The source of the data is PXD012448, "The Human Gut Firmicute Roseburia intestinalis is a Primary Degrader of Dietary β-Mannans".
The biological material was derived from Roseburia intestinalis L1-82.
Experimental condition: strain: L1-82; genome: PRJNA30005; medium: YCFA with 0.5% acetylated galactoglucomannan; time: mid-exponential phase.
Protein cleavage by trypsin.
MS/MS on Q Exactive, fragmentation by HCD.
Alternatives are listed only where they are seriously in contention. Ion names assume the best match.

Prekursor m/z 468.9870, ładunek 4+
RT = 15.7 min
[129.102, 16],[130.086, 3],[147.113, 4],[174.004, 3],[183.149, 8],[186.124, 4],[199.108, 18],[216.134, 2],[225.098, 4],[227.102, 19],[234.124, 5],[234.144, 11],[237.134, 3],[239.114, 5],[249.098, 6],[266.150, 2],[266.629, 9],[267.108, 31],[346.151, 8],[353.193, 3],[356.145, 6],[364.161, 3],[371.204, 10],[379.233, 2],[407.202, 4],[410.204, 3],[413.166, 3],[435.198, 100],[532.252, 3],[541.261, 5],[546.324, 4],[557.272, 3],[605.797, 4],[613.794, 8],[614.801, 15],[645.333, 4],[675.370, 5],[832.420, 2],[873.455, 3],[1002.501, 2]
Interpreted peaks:
* 129.10 = y_1-H2O
* 130.09 = y_1-NH3
* 147.11 = y_1
* 186.12 = int. GK
* 199.11 = int. EP-CO
* 216.13 = y_2-H2O
* 225.10 = int. HS
* 227.10 = int. EP
* 234.14 = y_2
* 237.13 = int. VH
* 239.11 = a_2
* 249.10 = b_2-H2O
* 266.15 = int. PAP
* 266.63 = b_5++
* 267.11 = b_2
* 346.15 = b_3-H2O
* 353.19 = y_3-H2O
* 356.15 = int. PEE
* 364.16 = b_3
* 371.20 = y_3
* 379.23 = int. PAPI
* 407.20 = a_4
* 410.20 = y_10+++
* 413.17 = int. PEEG
* 435.20 = b_4
* 532.25 = b_5
* 541.26 = int. PEEGK
* 557.27 = y_9-H2O++
* 605.80 = y_10-H2O++
* 614.80 = y_10++
* 645.33 = b_6
* 873.46 = y_7
* 1002.50 = y_8
First choice: HEPAPIPEEGKW(+31.99)VHSK
Chance of being right: 0.85
Modifications: dioxidation on W12
Chemical formula: C84H125N23O26
Precursor mass error: +1.2 ppm
Bonds covered: 10 of 15
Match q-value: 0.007
Source protein: NIF system FeS cluster assembly NifU N-terminal domain-containing protein (RIL182_01791, C7GFG2)
Position in protein: 19-34
Order not shown by the fragments: H1-E2, P7-E8, G10-V13